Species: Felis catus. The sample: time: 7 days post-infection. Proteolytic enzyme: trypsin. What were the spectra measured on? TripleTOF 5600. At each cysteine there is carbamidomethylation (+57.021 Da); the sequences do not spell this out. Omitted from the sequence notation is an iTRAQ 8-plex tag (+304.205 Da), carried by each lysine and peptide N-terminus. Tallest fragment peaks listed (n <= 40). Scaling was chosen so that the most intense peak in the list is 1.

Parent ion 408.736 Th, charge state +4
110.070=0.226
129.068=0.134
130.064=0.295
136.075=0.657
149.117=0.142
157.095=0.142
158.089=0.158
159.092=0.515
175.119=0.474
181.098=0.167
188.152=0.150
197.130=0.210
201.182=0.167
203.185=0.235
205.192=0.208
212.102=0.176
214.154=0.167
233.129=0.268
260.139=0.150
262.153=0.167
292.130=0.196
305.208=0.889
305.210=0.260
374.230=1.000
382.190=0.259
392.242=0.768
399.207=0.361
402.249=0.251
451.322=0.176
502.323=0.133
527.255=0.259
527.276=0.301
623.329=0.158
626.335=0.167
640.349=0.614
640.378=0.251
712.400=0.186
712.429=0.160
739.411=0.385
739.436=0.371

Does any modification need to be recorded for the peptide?
No reportable modification.

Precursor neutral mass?
It is 1630.915 Da, since (m/z − 1.00728) × 4 gives that value.

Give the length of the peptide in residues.
It has 11 residues.

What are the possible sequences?
SPYQLVLQHSR - 0.90

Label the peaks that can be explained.
392.242,b1
136.075,imm Y
640.349,y5
175.119,y1
739.411,y6
399.207,y3
527.276,y4
305.210,tag ion
382.190,y3-NH3
110.070,imm H
262.153,y2
623.329,y5-NH3

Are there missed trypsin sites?
No.

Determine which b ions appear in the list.
b1.

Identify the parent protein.
Transforming growth factor-beta-induced protein ig-h3 (TGFBI, A0ABI7XWC1), residues 28 to 38.

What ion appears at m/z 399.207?
Assignment for m/z 399.207: y3, i.e. the last 3 residues (HSR), charge 1+.